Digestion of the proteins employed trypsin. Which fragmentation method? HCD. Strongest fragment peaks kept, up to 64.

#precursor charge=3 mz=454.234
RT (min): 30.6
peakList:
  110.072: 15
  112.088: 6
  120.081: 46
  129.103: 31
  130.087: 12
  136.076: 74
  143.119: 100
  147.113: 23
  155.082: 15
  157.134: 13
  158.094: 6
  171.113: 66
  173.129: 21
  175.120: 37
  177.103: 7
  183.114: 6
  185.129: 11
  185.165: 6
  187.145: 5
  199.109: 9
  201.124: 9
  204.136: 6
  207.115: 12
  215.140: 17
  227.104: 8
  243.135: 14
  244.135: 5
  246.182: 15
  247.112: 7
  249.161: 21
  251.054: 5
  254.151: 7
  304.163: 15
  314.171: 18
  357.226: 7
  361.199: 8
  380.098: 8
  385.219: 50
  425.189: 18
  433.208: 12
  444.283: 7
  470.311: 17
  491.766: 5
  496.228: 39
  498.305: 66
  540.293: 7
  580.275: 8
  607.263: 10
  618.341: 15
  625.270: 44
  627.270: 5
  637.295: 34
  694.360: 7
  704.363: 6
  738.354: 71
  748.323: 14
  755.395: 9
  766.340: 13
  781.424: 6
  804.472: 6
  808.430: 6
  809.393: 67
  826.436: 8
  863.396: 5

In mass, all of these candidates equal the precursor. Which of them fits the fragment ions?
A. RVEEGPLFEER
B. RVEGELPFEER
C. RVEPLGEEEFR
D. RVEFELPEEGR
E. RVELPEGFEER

Answer: E
The counts of b and y ions that match are 6 for A, 6 for B, 5 for C, 2 for D and 10 for E.

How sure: 0.99
Peak labels: 498.305: b4, 385.219: b3, 120.081: imm. F, 175.120: y1, 637.295: y5, 470.311: a4, 304.163: y2, 748.323: y6-H2O, 766.340: y6, 433.208: y3, 580.275: y4, 357.226: a3, 112.088: imm. R-NH3, 158.094: y1-NH3, 781.424: b7, 863.396: y7